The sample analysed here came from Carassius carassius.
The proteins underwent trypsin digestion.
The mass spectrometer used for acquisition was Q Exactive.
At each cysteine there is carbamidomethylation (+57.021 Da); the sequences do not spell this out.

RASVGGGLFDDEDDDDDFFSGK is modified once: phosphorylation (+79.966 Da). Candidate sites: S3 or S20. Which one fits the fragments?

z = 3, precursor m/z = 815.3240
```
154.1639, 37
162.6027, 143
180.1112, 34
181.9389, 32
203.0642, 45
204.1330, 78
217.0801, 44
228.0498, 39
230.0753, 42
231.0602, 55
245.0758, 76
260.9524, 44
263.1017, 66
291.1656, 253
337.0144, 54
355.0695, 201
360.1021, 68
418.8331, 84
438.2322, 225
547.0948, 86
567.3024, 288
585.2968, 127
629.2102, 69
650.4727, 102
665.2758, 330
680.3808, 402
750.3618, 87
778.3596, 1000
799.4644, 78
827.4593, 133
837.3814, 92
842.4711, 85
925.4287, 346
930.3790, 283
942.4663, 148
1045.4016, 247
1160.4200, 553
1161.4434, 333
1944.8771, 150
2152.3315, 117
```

S3 is the site: RAS(ph)VGGGLFDDEDDDDDFFSGK. b8 at 778.3596, b9 at 925.4287 and y10 at 1160.4200 can be matched with the modification on S3, but not with it on S20.

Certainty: 99%
Fragment annotation:
internal DD-CO: 203.0642
y2: 204.1330
internal DE-CO: 217.0801
internal DD: 231.0602
internal DE: 245.0758
internal FD: 263.1017
y3: 291.1656
internal DDE: 360.1021
y4: 438.2322
b7-H3PO4: 567.3024
y5: 585.2968
b7: 665.2758
b8-H3PO4: 680.3808
a8: 750.3618
b8: 778.3596
b9-H3PO4: 827.4593
b9: 925.4287
y8: 930.3790
b10-H3PO4: 942.4663
y9: 1045.4016
y10: 1160.4200